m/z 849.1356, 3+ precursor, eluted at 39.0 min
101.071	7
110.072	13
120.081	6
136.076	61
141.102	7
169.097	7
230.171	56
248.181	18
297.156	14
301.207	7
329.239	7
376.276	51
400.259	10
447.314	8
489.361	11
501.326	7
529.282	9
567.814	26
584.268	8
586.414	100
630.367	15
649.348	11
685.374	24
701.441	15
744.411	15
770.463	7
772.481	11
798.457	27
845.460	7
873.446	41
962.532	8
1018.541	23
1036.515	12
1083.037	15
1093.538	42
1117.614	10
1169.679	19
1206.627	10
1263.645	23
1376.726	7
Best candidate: [+229.1629]-VTAENEYGIGLPAQTADPIK[+229.1629]
Conf.: confident, 99%
Theoretical neutral mass: 2544.3841 Da
Mass error: +0.3 ppm
Explained intensity: 71%
Backbone bonds with an ion: 15 of 19
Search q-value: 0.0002
Protein match: Titin (TTN, Q8WZ42)
Measured neutral mass: 2544.385 Da
Peak labels:
mz,ion
101.071,immonium Q
136.076,immonium Y
141.102,PA-CO internal
169.097,PA internal
230.171,whole tag
297.156,PAQ internal
329.239,b1
376.276,y1
489.361,y2
501.326,b3
584.268,PAQTAD internal
586.414,y3
630.367,b4
701.441,y4
744.411,b5
772.481,y5
845.460,a6
873.446,b6
1036.515,b7
1093.538,b8
1169.679,y9
1206.627,b9
1263.645,b10
1376.726,b11

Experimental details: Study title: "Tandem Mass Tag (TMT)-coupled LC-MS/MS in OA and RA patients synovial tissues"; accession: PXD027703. Organism of origin: Homo sapiens. Quantitative proteomics comparing synovial tissue from rheumatoid arthritis and osteoarthritis patients undergoing joint replacement. Patient samples were pooled into three groups per disease, TMT-labelled, combined into one multiplex and fractionated by high pH reversed phase; each run is one fraction of the mixed sample. Sample conditions: run type: fraction series; material: synovial tissue; mixed groups: rheumatoid arthritis pools and osteoarthritis pools; extract: high pH reversed-phase peptide fraction. The protein sample was treated with trypsin for digestion. Mass spectrometer Q Exactive, fragmentation HCD.